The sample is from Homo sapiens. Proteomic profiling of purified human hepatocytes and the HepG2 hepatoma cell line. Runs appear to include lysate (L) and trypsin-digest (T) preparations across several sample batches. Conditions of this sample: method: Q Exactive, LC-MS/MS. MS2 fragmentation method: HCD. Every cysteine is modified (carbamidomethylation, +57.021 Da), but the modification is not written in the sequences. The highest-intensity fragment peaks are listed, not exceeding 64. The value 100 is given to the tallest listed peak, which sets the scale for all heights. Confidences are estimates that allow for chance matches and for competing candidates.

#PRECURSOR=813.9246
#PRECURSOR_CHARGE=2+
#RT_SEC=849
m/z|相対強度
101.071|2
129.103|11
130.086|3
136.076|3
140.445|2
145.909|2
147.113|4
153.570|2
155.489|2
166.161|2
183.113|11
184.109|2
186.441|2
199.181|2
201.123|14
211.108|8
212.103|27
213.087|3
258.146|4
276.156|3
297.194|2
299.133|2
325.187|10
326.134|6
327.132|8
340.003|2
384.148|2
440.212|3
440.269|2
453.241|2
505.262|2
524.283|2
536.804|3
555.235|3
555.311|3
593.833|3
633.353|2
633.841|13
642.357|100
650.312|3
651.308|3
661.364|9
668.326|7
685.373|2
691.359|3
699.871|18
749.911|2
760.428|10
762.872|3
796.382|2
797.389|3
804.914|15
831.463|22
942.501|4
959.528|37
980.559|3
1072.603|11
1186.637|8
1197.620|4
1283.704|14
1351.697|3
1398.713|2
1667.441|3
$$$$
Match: EVDPNIQAVRTQEK
Assignment confidence: near certain, 99%
Alternatives: none in contention
Calculated monoisotopic mass: 1625.8373 Da
Precursor mass error: -1.6 ppm
Intensity explained: 87%
Bond coverage: 11 of 13
Source protein: Keratin, type II cytoskeletal 8 (KRT8, P05787)
Protein positions: 79-92
Species: Homo sapiens
Fragment matches: 101.071 immonium Q; 129.103 y1-H2O; 130.086 y1-NH3; 147.113 y1; 184.109 int. PN-CO; 201.123 a2; 211.108 b2-H2O; 212.103 int. PN; 213.087 int. DP; 258.146 y2-H2O; 276.156 y2; 325.187 int. PNI; 326.134 b3-H2O; 327.132 int. DPN; 440.212 int. DPNI; 505.262 y4; 524.283 int. PNIQA; 536.804 y9^2; 555.235 b5; 593.833 y10^2; 633.353 y11-H2O^2; 633.841 y11-NH3^2; 642.357 y11^2; 650.312 b6-H2O; 651.308 b6-NH3; 661.364 y5; 668.326 b6; 691.359 y12-NH3^2; 699.871 y12^2; 760.428 y6; 796.382 b7; 804.914 parent-H2O^2; 831.463 y7; 942.501 y8-NH3; 959.528 y8; 1072.603 y9; 1186.637 y10; 1283.704 y11; 1351.697 b12; 1398.713 y12